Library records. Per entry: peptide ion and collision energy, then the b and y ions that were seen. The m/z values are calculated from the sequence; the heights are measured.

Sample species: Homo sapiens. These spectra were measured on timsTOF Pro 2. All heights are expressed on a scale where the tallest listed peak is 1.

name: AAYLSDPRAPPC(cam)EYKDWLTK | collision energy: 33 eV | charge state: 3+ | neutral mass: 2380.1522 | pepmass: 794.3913
> 306.145 <0.509> b3+
> 419.229 <0.526> b4+
> 477.258 <0.579> y7++
> 621.288 <0.684> b6+
> 662.351 <1.000> y5+
> 718.341 <0.526> b7+
> 718.848 <0.623> y11++
> 790.446 <0.290> y6+
> 796.364 <0.404> b14++
> 880.943 <0.570> y14++
> 938.457 <0.474> y15++
> 945.479 <0.430> b9+
> 953.509 <0.412> y7+
> 981.973 <0.675> y16++
> 1010.965 <0.790> b17++
> 1038.515 <0.588> y17++
> 1042.532 <0.096> b10+
> 1067.507 <0.772> b18++
> 1120.046 <0.781> y18++
> 1155.565 <0.167> y19++

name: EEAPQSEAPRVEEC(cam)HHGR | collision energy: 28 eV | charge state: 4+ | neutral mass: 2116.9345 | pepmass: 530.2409
> 259.092 <0.214> b2+
> 333.648 <0.403> y5++
> 369.199 <0.442> y3+
> 506.258 <0.248> y4+
> 638.802 <0.359> y10++
> 666.289 <0.136> y5+
> 674.320 <0.893> y11++
> 738.842 <0.617> y12++
> 782.358 <1.000> y13++
> 795.331 <0.267> y6+
> 846.387 <0.354> y14++
> 924.374 <0.413> y7+

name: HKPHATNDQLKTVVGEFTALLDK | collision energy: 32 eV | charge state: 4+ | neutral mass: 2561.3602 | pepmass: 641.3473
> 262.140 <0.309> y2+
> 266.161 <0.339> b2+
> 286.159 <0.327> b5++
> 375.224 <0.436> y3+
> 451.217 <0.661> b8++
> 488.308 <0.164> y4+
> 515.247 <0.552> b9++
> 559.345 <0.394> y5+
> 571.310 <0.479> b5+
> 571.789 <0.588> b10++
> 635.836 <0.648> b11++
> 646.858 <0.291> y12++
> 660.393 <0.339> y6+
> 686.360 <0.485> b12++
> 735.894 <0.388> b13++
> 807.461 <0.061> y7+
> 878.460 <1.000> b16++
> 901.427 <0.309> b8+
> 936.504 <0.352> y8+
> 993.525 <0.279> y9+
> 996.536 <0.358> y18++
> 1029.486 <0.127> b9+
> 1092.594 <0.249> y10+
> 1191.662 <0.133> y11+
> 1420.805 <0.352> y13+

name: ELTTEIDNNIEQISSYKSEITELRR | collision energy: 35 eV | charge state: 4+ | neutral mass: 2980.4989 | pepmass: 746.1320
> 243.134 <0.623> b2+
> 344.182 <0.351> b3+
> 394.243 <0.335> y6++
> 444.304 <0.293> y3+
> 445.229 <0.298> b4+
> 458.764 <0.445> y7++
> 502.280 <0.414> y8++
> 566.328 <0.131> y9++
> 647.859 <0.257> y10++
> 674.394 <0.068> y5+
> 687.356 <0.445> b6+
> 691.375 <0.523> y11++
> 734.891 <1.000> y12++
> 787.478 <0.215> y6+
> 791.433 <0.764> y13++
> 802.383 <0.314> b7+
> 855.463 <0.466> y14++
> 916.426 <0.278> b8+
> 919.984 <0.932> y15++
> 976.526 <0.471> y16++
> 1003.553 <0.183> y8+
> 1030.469 <0.345> b9+
> 1033.547 <0.319> y17++
> 1090.569 <0.429> y18++
> 1143.553 <0.199> b10+
> 1148.082 <0.340> y19++
> 1204.624 <0.366> y20++
> 1205.087 <0.236> b21++
> 1269.146 <0.613> y21++
> 1294.711 <0.236> y10+

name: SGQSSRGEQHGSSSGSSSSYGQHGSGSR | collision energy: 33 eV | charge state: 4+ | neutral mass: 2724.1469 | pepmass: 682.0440
> 273.119 <0.515> b3+
> 300.646 <0.565> y6++
> 319.172 <0.215> y3+
> 393.186 <0.510> y8++
> 406.204 <0.220> y4+
> 459.207 <0.370> b9++
> 463.226 <0.980> y5+
> 518.234 <0.510> y10++
> 527.737 <0.305> b10++
> 556.247 <0.480> b11++
> 599.763 <0.785> b12++
> 600.285 <0.325> y6+
> 603.284 <0.300> b6+
> 605.266 <0.625> y12++
> 643.279 <0.365> b13++
> 648.782 <0.325> y13++
> 686.795 <0.500> b14++
> 715.306 <0.225> b15++
> 720.809 <0.380> y15++
> 728.343 <0.260> y7+
> 758.822 <0.385> b16++
> 764.325 <0.430> y16++
> 785.365 <1.000> y8+
> 789.349 <0.545> b8+
> 807.841 <0.455> y17++
> 836.351 <0.095> y18++
> 889.370 <0.540> b19++
> 904.881 <0.855> y19++
> 917.407 <0.310> b9+
> 948.428 <0.190> y9+
> 999.413 <0.255> b21++
> 1035.460 <0.125> y10+
> 1054.466 <0.240> b10+
> 1063.442 <0.305> b22++
> 1122.492 <0.270> y11+
> 1209.524 <0.165> y12+

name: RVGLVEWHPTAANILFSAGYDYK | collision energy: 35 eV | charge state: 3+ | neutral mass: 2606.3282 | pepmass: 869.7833
> 310.176 <0.587> y2+
> 489.269 <0.671> b8++
> 525.351 <0.258> b5+
> 537.796 <0.629> b9++
> 588.266 <0.437> y4+
> 588.320 <1.000> b10++
> 623.838 <0.293> b11++
> 645.288 <0.222> y5+
> 654.393 <0.820> b6+
> 659.357 <0.623> b12++
> 716.325 <0.653> y6+
> 716.378 <0.245> b13++
> 716.859 <0.419> y13++
> 772.920 <0.587> b14++
> 803.357 <0.234> y7+
> 815.909 <0.347> y15++
> 829.462 <0.814> b15++
> 840.473 <0.677> b7+
> 902.996 <0.533> b16++
> 946.513 <0.335> b17++
> 950.425 <0.060> y8+
> 977.478 <0.545> y17++
> 977.532 <0.539> b8+
> 982.031 <0.509> b18++
> 1010.542 <0.809> b19++
> 1063.510 <0.371> y9+
> 1092.073 <0.335> b20++
> 1148.076 <0.311> y20++
> 1149.587 <0.503> b21++
> 1176.587 <0.653> y21++
> 1176.594 <0.114> y10+
> 1432.711 <0.251> y13+
> 1630.811 <0.138> y15+

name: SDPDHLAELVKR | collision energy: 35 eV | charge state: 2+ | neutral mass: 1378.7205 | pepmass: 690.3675
> 402.282 <0.684> y3+
> 552.205 <0.979> b5+
> 644.409 <0.612> y5+
> 665.289 <0.990> b6+
> 715.446 <1.000> y6+
> 736.326 <0.867> b7+
> 828.530 <0.990> y7+
> 865.369 <0.398> b8+
> 1077.521 <0.143> b10+
> 1177.669 <0.092> y10+